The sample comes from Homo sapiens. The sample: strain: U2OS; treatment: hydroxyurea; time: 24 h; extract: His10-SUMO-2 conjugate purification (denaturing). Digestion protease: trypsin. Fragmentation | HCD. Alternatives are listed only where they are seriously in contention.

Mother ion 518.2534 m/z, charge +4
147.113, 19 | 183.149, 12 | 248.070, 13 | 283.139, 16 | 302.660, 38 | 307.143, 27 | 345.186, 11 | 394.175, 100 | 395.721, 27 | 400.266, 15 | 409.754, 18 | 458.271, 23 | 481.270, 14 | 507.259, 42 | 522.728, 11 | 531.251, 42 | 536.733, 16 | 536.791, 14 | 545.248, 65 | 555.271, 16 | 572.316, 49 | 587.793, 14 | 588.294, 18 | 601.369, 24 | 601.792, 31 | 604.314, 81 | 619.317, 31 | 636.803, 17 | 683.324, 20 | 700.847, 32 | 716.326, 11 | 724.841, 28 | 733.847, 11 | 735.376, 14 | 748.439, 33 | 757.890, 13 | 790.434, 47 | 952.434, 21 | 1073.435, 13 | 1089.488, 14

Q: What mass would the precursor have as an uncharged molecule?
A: 2068.984 Da, calculated as (m/z − 1.00728) × 4.

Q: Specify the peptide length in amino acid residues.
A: Residue count: 17.

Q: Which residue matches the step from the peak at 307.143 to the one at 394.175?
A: The observed gap, 87.032, agrees with the residue mass of serine (S), 87.032.

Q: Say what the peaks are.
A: y1 = 147.113, y2 = 307.143, y3 = 394.175, y4 = 507.259, y5 = 604.314, y5^2 = 302.660, y10^2 = 588.294, b3 = 345.186, b4 = 458.271, b5 = 572.316, b6 = 735.376, b8 = 952.434, b9 = 1089.488, b9^2 = 545.248, b10^2 = 601.792, b11^2 = 683.324, b12^2 = 733.847, b9-NH3^2 = 536.733, b12-H2O^2 = 724.841, SC[Carbamidomethyl] internal = 248.070

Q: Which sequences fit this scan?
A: TRSLNYC[Carbamidomethyl]GHIYTPISC[Carbamidomethyl]K
Estimated confidence: almost certain